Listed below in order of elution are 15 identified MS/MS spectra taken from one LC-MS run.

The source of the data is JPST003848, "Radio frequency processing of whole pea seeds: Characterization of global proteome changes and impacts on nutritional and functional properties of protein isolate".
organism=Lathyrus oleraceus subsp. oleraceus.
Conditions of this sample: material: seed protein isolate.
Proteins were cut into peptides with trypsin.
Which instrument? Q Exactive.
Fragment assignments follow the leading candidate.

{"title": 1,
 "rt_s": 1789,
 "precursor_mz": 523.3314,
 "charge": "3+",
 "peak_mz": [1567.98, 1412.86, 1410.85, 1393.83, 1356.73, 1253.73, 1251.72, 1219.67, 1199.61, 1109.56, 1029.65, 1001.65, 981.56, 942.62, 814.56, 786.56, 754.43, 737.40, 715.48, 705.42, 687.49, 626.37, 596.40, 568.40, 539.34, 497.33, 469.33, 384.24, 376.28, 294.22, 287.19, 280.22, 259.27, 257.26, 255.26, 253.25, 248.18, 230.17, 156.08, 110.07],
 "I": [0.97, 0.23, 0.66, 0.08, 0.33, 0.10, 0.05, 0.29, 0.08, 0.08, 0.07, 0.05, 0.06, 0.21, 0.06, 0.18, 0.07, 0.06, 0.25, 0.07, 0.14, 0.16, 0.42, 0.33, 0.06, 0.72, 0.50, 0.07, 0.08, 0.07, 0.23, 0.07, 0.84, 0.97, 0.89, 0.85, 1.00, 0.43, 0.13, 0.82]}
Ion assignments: 376.28 is y1+ +K[+229.1629], 539.34 is y2+ +Y, 626.37 is y3+ +S, 754.43 is y4+ +Q, 981.56 is y6+ +QV, 294.22 is b1++ +[+229.1629]-K[+229.1629], 715.48 is b2+ +Q, 814.56 is b3+ +V, 942.62 is b4+ +Q, 1029.65 is b5+ +S, 737.40 is y4-NH3+, 687.49 is a2+, 786.56 is a3+, 1001.65 is a5+, 1567.98 is parent+, 230.17 is intact tag
Proposed peptide: [+229.1629]-K[+229.1629]QVQSYK[+229.1629] - 90%
Theoretical neutral mass: 1566.9702 Da
Precursor error: +1.4 ppm
Backbone bonds with an ion: 6 of 6
Stretches of unproven order: none

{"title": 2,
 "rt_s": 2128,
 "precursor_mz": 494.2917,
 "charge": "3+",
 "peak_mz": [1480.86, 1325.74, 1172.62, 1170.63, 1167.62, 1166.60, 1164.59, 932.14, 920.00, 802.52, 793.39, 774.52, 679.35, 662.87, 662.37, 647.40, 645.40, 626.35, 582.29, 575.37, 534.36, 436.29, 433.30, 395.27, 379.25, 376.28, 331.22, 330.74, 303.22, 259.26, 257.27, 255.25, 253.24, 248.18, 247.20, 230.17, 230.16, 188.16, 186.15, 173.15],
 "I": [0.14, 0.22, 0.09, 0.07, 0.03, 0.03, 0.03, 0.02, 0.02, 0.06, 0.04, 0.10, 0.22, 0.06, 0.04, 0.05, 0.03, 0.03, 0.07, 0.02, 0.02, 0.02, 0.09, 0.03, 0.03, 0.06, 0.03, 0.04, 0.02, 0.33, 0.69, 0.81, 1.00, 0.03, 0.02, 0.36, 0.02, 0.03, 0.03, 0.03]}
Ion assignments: 376.28 is y1+ +K[+229.1629], 433.30 is y2+ +G, 582.29 is y3+ +C[+45.9877], 679.35 is y4+ +P, 793.39 is y5+ +N, 331.22 is b1+ +[+229.1629]-T, 802.52 is b3+ +K[+229.1629]N, 303.22 is a1+, 774.52 is a3+, 1480.86 is parent+, 230.17 is intact tag
Proposed peptide: [+229.1629]-TK[+229.1629]NPC[+45.9877]GK[+229.1629] - 90%

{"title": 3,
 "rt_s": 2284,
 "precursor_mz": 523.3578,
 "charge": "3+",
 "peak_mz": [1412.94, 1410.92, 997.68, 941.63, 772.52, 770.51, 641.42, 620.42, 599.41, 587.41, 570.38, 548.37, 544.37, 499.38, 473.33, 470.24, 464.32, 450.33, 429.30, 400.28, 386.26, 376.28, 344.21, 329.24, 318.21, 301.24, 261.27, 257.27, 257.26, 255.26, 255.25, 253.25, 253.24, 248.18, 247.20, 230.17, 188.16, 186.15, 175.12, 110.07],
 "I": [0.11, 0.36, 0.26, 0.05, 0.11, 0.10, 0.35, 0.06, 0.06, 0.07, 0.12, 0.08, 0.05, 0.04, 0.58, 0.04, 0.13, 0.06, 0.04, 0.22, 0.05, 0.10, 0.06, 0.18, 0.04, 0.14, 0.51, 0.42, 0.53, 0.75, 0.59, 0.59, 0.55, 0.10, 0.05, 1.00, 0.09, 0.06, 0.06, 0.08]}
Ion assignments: 376.28 is y1+ +K[+229.1629], 473.33 is y2+ +P, 544.37 is y3+ +A, 641.42 is y4+ +P, 620.42 is y8++, 329.24 is b1+ +[+229.1629]-V, 400.28 is b2+ +A, 570.38 is b4+ +VA, 464.32 is b5++ +K[+229.1629], 548.37 is b7++ +PA, 301.24 is a1+, 599.41 is internal AVAK[+229.1629], 230.17 is intact tag
Proposed peptide: [+229.1629]-VAVAK[+229.1629]PAPK[+229.1629] - 99%
Theoretical neutral mass: 1567.0430 Da
Precursor error: +5.5 ppm
Backbone bonds with an ion: 7 of 8
Stretches of unproven order: V3-A4

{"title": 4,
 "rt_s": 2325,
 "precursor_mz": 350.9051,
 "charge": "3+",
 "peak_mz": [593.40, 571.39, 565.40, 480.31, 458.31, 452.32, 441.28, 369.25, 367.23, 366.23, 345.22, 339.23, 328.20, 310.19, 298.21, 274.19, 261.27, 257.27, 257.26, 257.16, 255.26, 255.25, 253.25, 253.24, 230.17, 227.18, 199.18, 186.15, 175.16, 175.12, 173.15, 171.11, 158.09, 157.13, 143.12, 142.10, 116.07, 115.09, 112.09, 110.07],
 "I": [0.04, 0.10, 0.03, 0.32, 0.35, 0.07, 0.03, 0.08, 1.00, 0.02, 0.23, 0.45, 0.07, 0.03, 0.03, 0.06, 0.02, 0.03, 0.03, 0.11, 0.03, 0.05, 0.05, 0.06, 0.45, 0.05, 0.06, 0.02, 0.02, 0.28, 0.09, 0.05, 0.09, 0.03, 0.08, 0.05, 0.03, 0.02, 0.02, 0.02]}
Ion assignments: 175.12 is y1+ +R, 274.19 is y2+ +V, 345.22 is y3+ +A, 458.31 is y4+ +L, 571.39 is y5+ +L, 367.23 is b1+ +[+229.1629]-H, 480.31 is b2+ +L, 593.40 is b3+ +L, 158.09 is y1-NH3+, 257.16 is y2-NH3+, 328.20 is y3-NH3+, 441.28 is y4-NH3+, 339.23 is a1+, 452.32 is a2+, 565.40 is a3+, 143.12 is internal AV-CO, 171.11 is internal AV, 199.18 is internal LL-CO, 227.18 is internal LL, 298.21 is internal LLA, 110.07 is imm H, 112.09 is imm R-NH3, 230.17 is intact tag
Proposed peptide: [+229.1629]-HLLLAVR - 99%
Theoretical neutral mass: 1049.6912 Da
Precursor error: +2.1 ppm
Backbone bonds with an ion: 6 of 6
Stretches of unproven order: none

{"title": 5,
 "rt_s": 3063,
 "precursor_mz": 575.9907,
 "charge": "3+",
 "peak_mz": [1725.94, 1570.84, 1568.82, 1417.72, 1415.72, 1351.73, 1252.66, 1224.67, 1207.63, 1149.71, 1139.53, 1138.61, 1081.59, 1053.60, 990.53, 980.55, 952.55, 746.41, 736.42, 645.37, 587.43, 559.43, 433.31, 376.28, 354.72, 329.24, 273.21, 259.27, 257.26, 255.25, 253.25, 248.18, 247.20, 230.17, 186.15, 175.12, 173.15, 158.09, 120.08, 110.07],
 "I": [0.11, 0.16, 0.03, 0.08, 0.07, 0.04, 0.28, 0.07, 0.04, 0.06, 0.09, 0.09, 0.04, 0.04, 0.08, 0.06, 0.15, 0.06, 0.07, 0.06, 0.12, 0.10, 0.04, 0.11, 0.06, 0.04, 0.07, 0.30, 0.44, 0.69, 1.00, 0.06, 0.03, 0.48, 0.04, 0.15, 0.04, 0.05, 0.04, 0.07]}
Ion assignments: 175.12 is y1+ +R, 645.37 is y6+, 746.41 is y7+ +T, 990.53 is y9+ +PF, 1139.53 is y10+ +C[+45.9877], 587.43 is b1+ +[+229.1629]-K[+229.1629], 736.42 is b2+ +C[+45.9877], 980.55 is b4+ +PF, 1081.59 is b5+ +T, 1138.61 is b6+ +G, 1252.66 is b7+ +N, 1351.73 is b8+ +V, 158.09 is y1-NH3+, 559.43 is a1+, 952.55 is a4+, 1053.60 is a5+, 1224.67 is a7+, 1725.94 is parent+, 120.08 is imm F, 230.17 is intact tag
Proposed peptide: [+229.1629]-K[+229.1629]C[+45.9877]PFTGNVSIR - 90%

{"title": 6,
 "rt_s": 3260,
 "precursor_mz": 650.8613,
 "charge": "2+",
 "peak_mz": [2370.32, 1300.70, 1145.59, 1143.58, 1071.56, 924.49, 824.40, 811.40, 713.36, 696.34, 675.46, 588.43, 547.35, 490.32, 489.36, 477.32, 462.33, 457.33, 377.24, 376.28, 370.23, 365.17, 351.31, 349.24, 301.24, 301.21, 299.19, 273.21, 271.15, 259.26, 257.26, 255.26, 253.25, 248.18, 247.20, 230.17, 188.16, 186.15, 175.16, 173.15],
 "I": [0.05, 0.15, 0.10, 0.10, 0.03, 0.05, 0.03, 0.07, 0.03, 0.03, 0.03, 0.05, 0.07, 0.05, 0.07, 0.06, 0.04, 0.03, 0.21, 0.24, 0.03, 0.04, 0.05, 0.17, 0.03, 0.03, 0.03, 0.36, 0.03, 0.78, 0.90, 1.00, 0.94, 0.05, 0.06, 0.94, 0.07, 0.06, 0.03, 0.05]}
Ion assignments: 376.28 is y1+ +K[+229.1629], 477.32 is y2+ +T, 811.40 is y5+ +GC[+45.9877]Q, 924.49 is y6+ +L, 377.24 is b1+ +[+229.1629]-F, 490.32 is b2+ +L, 547.35 is b3+ +G, 696.34 is b4+ +C[+45.9877], 824.40 is b5+ +Q, 349.24 is a1+, 462.33 is a2+, 230.17 is intact tag
Proposed peptide: [+229.1629]-FLGC[+45.9877]QTK[+229.1629] - 90%
From protein: Ferredoxin-like protein (KIW84_051204, A0A9D4WNI8)
Position in protein: 115-121
Species: Pisum sativum

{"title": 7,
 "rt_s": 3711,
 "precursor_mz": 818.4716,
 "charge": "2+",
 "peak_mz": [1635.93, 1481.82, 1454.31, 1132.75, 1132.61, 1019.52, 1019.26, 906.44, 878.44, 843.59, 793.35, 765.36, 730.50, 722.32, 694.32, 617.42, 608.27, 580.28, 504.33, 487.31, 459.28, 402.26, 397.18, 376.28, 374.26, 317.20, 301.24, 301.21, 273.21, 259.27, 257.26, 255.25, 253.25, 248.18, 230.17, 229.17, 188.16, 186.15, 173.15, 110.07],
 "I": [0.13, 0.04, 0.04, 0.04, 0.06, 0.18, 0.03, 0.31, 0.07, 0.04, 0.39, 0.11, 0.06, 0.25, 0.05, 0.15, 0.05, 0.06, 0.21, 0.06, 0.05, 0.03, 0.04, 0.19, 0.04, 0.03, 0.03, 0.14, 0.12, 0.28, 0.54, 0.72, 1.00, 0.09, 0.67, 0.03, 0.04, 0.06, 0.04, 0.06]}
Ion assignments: 376.28 is y1+ +K[+229.1629], 504.33 is y2+ +Q, 617.42 is y3+ +I, 730.50 is y4+ +L, 843.59 is y5+ +L, 301.21 is b1+ +[+229.1629]-A, 402.26 is b2+ +T, 459.28 is b3+ +G, 608.27 is b4+ +C[+45.9877], 722.32 is b5+ +N, 793.35 is b6+ +A, 906.44 is b7+ +L, 1019.52 is b8+ +L, 1132.61 is b9+ +I, 487.31 is y2-NH3+, 273.21 is a1+, 374.26 is a2+, 580.28 is a4+, 694.32 is a5+, 765.36 is a6+, 878.44 is a7+, 1635.93 is parent+, 230.17 is intact tag
Proposed peptide: [+229.1629]-ATGC[+45.9877]NALLIQK[+229.1629] - 90%
From protein: T-complex protein 1 subunit delta (KIW84_070236, A0A9D4VFP7)
Position in protein: 284-294
Species: Pisum sativum

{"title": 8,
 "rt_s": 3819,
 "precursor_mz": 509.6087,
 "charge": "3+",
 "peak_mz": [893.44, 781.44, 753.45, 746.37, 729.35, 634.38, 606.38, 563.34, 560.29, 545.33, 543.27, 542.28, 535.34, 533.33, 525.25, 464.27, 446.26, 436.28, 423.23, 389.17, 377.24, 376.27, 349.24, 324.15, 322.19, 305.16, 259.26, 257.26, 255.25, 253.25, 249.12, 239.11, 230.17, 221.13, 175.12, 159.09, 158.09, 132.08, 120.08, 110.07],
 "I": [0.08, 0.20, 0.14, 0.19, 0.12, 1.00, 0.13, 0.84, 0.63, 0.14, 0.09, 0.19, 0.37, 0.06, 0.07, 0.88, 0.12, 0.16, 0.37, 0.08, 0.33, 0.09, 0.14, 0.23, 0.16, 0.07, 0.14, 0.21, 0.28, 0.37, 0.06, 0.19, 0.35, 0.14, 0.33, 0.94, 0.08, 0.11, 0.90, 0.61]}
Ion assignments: 175.12 is y1+ +R, 322.19 is y2+ +F, 423.23 is y3+ +T, 560.29 is y4+ +H, 746.37 is y5+ +W, 893.44 is y6+ +F, 377.24 is b1+ +[+229.1629]-F, 464.27 is b2+ +S, 563.34 is b3+ +V, 634.38 is b4+ +A, 781.44 is b5+ +F, 158.09 is y1-NH3+, 305.16 is y2-NH3+, 542.28 is y4-H2O+, 543.27 is y4-NH3+, 729.35 is y5-NH3+, 446.26 is b2-H2O+, 545.33 is b3-H2O+, 349.24 is a1+, 436.28 is a2+, 535.34 is a3+, 606.38 is a4+, 753.45 is a5+, 221.13 is internal TF-CO, 239.11 is internal HT, 249.12 is internal TF, 324.15 is internal WH, 110.07 is imm H, 120.08 is imm F, 159.09 is imm W, 230.17 is intact tag
Proposed peptide: [+229.1629]-FSVAFWHTFR - 99%
Theoretical neutral mass: 1525.8033 Da
Precursor error: +0.6 ppm
Backbone bonds with an ion: 9 of 9
From protein: Xylose isomerase (KIW84_040385, A0A9D4XA28)
Position in protein: 87-96
Species: Pisum sativum
Stretches of unproven order: none

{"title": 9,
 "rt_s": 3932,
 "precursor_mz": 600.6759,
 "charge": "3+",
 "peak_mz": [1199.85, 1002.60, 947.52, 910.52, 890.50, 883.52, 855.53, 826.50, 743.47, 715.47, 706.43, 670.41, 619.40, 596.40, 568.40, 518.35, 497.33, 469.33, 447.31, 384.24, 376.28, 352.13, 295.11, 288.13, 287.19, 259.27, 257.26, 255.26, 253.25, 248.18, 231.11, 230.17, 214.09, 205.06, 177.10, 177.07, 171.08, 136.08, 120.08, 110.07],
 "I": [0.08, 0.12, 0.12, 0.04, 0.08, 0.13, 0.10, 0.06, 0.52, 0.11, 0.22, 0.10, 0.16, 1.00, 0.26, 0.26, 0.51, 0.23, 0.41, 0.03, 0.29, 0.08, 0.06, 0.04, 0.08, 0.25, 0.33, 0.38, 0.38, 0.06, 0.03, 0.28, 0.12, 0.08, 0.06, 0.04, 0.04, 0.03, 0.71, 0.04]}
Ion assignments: 376.28 is y1+ +K[+229.1629], 447.31 is y2+ +A, 518.35 is y3+ +A, 619.40 is y4+ +T, 706.43 is y5+ +S, 910.52 is y7+ +GF, 287.19 is b1+ +[+229.1629]-G, 384.24 is b2+ +P, 497.33 is b3+ +L, 596.40 is b4+ +V, 743.47 is b5+ +F, 890.50 is b6+ +M[+15.9949], 947.52 is b7+ +G, 826.50 is b6-CH4SO+, 883.52 is b7-CH4SO+, 469.33 is a3+, 568.40 is a4+, 715.47 is a5+, 177.07 is internal M[+15.9949]G-CO, 205.06 is internal M[+15.9949]G, 295.11 is internal FM[+15.9949], 352.13 is internal FM[+15.9949]G, 120.08 is imm F, 230.17 is intact tag
Proposed peptide: [+229.1629]-GPLVFM[+15.9949]GFSTAAK[+229.1629] - 99%
Theoretical neutral mass: 1799.0057 Da
Precursor error: +0.1 ppm
Backbone bonds with an ion: 12 of 12
From protein: Cupin type-1 domain-containing protein (KIW84_024656, A0A9D5BCZ9)
Position in protein: 352-364
Species: Pisum sativum
Stretches of unproven order: none

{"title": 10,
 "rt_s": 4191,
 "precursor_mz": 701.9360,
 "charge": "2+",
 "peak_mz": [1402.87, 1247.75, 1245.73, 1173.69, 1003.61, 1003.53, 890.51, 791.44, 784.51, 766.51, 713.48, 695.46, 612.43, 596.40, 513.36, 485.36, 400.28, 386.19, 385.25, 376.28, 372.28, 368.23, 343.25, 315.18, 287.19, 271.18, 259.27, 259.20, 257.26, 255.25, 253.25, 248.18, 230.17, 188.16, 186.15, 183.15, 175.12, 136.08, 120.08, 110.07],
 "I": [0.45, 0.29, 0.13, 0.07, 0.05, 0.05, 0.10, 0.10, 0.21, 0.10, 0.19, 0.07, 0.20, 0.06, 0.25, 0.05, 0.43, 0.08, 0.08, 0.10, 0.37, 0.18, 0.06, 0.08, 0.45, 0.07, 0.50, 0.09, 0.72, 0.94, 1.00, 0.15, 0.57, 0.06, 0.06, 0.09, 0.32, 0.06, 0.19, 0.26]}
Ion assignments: 175.12 is y1+ +R, 385.25 is y3+ +PL, 791.44 is y7+, 890.51 is y8+ +V, 287.19 is b1+ +[+229.1629]-G, 400.28 is b2+ +I, 513.36 is b3+ +I, 612.43 is b4+ +V, 713.48 is b5+ +T, 784.51 is b6+ +A, 271.18 is y2-NH3+, 368.23 is y3-NH3+, 695.46 is b5-H2O+, 766.51 is b6-H2O+, 259.20 is a1+, 372.28 is a2+, 485.36 is a3+, 1402.87 is parent+, 120.08 is imm F, 230.17 is intact tag
Proposed peptide: [+229.1629]-GIIVTAFSPLR - 99%
Theoretical neutral mass: 1401.8547 Da
Precursor error: +2.0 ppm
Backbone bonds with an ion: 8 of 10
From protein: NADP-dependent oxidoreductase domain-containing protein (KIW84_053045, A0A9D4WP95)
Position in protein: 210-220
Species: Pisum sativum
Stretches of unproven order: F7-S8, P9-L10

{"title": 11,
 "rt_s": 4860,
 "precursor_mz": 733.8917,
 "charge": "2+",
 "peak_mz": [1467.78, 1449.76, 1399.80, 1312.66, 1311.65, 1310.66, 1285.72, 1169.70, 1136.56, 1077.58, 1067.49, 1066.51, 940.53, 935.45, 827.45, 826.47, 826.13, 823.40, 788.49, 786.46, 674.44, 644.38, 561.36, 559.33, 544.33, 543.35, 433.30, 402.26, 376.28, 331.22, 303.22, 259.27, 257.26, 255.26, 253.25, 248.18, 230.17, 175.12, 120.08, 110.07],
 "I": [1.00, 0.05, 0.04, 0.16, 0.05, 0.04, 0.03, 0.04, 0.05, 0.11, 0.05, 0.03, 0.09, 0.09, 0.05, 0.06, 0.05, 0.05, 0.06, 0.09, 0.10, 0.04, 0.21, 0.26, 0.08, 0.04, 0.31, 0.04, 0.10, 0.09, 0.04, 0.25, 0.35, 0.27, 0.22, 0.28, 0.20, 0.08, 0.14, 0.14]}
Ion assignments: 175.12 is y1+ +R, 823.40 is y7+, 1136.56 is y10+ +AIE, 331.22 is b1+ +[+229.1629]-T, 402.26 is b2+ +A, 644.38 is b4+ +IE, 786.46 is b6+ +AA, 935.45 is b7+ +C[+45.9877], 303.22 is a1+, 230.17 is intact tag
Proposed peptide: [+229.1629]-TAIEAAC[+45.9877]MLLR - 90%
From protein: T-complex protein 1 subunit gamma (KIW84_013250, A0A9D5BJK4)
Position in protein: 590-600
Species: Pisum sativum

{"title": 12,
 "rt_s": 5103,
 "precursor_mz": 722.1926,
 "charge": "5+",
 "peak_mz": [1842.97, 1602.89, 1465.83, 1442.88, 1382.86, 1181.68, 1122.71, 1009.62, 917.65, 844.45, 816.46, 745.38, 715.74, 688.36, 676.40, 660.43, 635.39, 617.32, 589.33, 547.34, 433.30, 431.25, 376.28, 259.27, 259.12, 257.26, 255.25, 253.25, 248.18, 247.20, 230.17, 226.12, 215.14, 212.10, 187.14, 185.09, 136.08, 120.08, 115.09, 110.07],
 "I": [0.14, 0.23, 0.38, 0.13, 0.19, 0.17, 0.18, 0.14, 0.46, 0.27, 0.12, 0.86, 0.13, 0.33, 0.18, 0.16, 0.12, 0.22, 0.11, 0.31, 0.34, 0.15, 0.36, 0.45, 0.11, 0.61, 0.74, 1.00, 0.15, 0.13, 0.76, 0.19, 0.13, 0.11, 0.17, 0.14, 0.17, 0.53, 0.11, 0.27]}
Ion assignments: 376.28 is y1+ +K[+229.1629], 917.65 is y4+ +ALK[+229.1629], 1181.68 is y6+ +C[+45.9877]D, 676.40 is y8++ +AV, 1465.83 is y9+ +N, 1602.89 is y10+ +H, 431.25 is b2+ +[+229.1629]-NS, 617.32 is b3+ +W, 688.36 is b4+ +A, 745.38 is b5+ +G, 844.45 is b6+ +V, 1842.97 is y12-NH3+, 589.33 is a3+, 816.46 is a6+, 187.14 is internal TL-CO, 215.14 is internal TL, 110.07 is imm H, 120.08 is imm F, 230.17 is intact tag
Proposed peptide: [+229.1629]-NSWAGVTTLQTLFVQEHNAVC[+45.9877]DALK[+229.1629]K[+229.1629] - 90%

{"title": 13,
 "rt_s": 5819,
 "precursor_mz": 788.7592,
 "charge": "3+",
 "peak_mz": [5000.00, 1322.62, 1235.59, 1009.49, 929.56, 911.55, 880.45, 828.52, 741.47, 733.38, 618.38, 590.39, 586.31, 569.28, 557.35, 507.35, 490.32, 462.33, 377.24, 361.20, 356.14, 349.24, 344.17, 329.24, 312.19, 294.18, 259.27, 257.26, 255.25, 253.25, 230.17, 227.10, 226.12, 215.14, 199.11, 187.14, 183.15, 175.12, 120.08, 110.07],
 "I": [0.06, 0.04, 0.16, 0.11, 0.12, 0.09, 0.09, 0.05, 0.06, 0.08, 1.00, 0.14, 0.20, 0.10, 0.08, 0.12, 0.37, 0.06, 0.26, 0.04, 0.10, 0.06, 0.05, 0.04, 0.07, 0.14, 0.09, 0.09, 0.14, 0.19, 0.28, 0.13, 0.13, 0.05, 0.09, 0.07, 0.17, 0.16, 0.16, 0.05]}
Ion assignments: 175.12 is y1+ +R, 361.20 is y2+ +W, 586.31 is y4+ +PQ, 733.38 is y5+ +F, 880.45 is y6+ +F, 1009.49 is y7+ +E, 1235.59 is y9+ +PE, 1322.62 is y10+ +S, 377.24 is b1+ +[+229.1629]-F, 490.32 is b2+ +L, 618.38 is b3+ +Q, 828.52 is b5+ +PI, 929.56 is b6+ +T, 344.17 is y2-NH3+, 569.28 is y4-NH3+, 911.55 is b6-H2O+, 349.24 is a1+, 462.33 is a2+, 590.39 is a3+, 187.14 is internal IT-CO, 199.11 is internal PE-CO, 215.14 is internal IT, 226.12 is internal QP, 227.10 is internal PE, 294.18 is internal PIT-H2O, 312.19 is internal PIT, 356.14 is internal PEE, 120.08 is imm F, 230.17 is intact tag
Proposed peptide: [+229.1629]-FLQPITISPEEFFPQWR - 99%
Theoretical neutral mass: 2363.2517 Da
Precursor error: +1.7 ppm
Backbone bonds with an ion: 13 of 16
From protein: AP-2 complex subunit alpha (KIW84_057146, A0A9D5AM43)
Position in protein: 866-882
Species: Pisum sativum
Stretches of unproven order: P4-I5, P9-E10, P14-Q15

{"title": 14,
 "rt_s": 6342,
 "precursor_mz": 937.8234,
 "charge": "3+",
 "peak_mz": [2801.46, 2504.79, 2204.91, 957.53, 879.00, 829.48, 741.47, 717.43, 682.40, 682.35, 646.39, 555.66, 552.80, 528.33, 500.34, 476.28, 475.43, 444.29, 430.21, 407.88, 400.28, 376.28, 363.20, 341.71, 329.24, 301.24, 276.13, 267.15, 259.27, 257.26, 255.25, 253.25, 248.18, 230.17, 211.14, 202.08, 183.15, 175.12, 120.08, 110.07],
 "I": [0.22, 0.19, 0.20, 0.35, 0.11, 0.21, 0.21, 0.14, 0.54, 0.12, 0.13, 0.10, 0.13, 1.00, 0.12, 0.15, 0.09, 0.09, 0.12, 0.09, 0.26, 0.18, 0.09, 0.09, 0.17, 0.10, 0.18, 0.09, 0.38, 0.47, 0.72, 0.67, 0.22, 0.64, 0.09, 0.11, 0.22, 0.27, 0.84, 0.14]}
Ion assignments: 175.12 is y1+ +R, 363.20 is y3+ +ST, 476.28 is y4+ +L, 646.39 is y6+ +GI, 717.43 is y7+ +A, 329.24 is b1+ +[+229.1629]-V, 400.28 is b2+ +A, 528.33 is b3+ +Q, 682.40 is b5+ +PG, 829.48 is b6+ +F, 957.53 is b7+ +Q, 301.24 is a1+, 500.34 is a3+, 183.15 is internal PL-CO, 211.14 is internal PL, 276.13 is internal FQ, 430.21 is internal QPGF, 120.08 is imm F, 230.17 is intact tag
Proposed peptide: [+229.1629]-VAQPGFQFFNPLAGEC[+45.9877]LAGILSTR - 90%
From protein: Hypersensitive-induced response protein 4 (KIW84_013176, A0A9D5BJB3)
Position in protein: 29-52
Species: Pisum sativum

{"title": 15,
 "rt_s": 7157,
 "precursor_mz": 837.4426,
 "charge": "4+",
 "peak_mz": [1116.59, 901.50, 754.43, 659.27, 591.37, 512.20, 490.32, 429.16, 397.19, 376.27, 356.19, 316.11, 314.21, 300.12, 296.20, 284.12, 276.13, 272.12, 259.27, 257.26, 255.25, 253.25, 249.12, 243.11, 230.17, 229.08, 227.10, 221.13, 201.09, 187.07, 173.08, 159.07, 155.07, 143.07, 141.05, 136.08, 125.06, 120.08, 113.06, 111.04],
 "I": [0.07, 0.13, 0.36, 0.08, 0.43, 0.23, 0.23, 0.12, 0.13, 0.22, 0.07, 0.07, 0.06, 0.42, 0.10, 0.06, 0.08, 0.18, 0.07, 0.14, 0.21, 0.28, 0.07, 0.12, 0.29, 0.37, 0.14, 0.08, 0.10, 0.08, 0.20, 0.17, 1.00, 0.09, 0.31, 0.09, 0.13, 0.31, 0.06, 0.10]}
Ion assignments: 376.27 is y1+ +K[+229.1629], 490.32 is y2+ +N, 591.37 is y3+ +T, 754.43 is y4+ +Y, 901.50 is y5+ +F, 1116.59 is y7+ +NT, 229.08 is b2+ +[+42.0106]-AD, 300.12 is b3+ +A, 429.16 is b4+ +E, 512.20 is b5-H2O+, 659.27 is b6-H2O+, 201.09 is a2+, 272.12 is a3+, 187.07 is internal DA, 221.13 is internal TF-CO, 243.11 is internal NQ, 249.12 is internal TF, 276.13 is internal FQ, 296.20 is internal LLS-H2O, 314.21 is internal LLS, 316.11 is internal DAE, 356.19 is internal INQ, 120.08 is imm F, 136.08 is imm Y, 230.17 is intact tag
Proposed peptide: [+42.0106]-ADAETFAFQAEINQLLSLIINTFYTNK[+229.1629] - 90%
Theoretical neutral mass: 3345.7336 Da
Precursor error: +2.3 ppm
Backbone bonds with an ion: 9 of 26
From protein: Heat shock protein 83 (KIW84_033455, A0A9D4Y1D3)
Position in protein: 2-28
Species: Pisum sativum
Stretches of unproven order: A1-D2, T5-I20, N21-T22